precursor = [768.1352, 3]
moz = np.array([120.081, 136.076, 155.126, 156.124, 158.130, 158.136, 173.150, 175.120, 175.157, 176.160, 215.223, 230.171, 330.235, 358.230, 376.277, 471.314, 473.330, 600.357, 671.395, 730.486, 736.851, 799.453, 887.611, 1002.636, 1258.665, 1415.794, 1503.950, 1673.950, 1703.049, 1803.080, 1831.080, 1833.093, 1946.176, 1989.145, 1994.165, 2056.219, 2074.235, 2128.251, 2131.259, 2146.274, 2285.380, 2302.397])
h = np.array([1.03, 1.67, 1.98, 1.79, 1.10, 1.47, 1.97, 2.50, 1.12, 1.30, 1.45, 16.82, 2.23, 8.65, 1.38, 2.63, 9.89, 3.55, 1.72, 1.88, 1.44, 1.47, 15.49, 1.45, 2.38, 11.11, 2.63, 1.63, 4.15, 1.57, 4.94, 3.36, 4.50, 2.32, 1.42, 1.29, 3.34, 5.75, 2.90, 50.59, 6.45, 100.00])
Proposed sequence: [+229.1629]-QIEAQGSK[+229.1629]DGK[+229.1629]PK[+229.1629]
Assignment confidence: secure, 99%
Elemental formula: C90[13C]16H180N22[15N]4O29 | Monoisotopic mass: 2301.3828 Da | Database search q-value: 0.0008 | Measured neutral mass: 2301.384 Da | Stretches of unproven order: G6-K8, G10-K11
Peak identities: parent = 2302.397 | cleaved tag = 230.171 | y4 = 887.611 | b9 = 1415.794 | y2 = 473.330 | b1 = 358.230 | y10 = 1703.049 | b3 = 600.357 | y8 = 1503.950 | b2 = 471.314 | a1 = 330.235 | b4 = 671.395 | b5 = 799.453 | y5 = 1002.636 | y1 = 376.277

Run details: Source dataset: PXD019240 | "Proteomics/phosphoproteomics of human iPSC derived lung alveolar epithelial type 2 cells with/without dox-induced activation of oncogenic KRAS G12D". Material from Homo sapiens was analysed. Conditions of this sample: strain: iPSC line with NKX2-1 GFP and SFTPC tdTomato reporters; material: iPSC-derived alveolar epithelial type 2 cells; genotype: doxycycline-inducible KRAS G12D in AAVS1; extract: whole proteome; tmt mix: doxycycline vs vehicle. Enzyme used for proteolysis: trypsin. Run on Q Exactive HF-X. These are deconvoluted peaks, so an ion of higher charge, the precursor included, can appear at its 1+ m/z.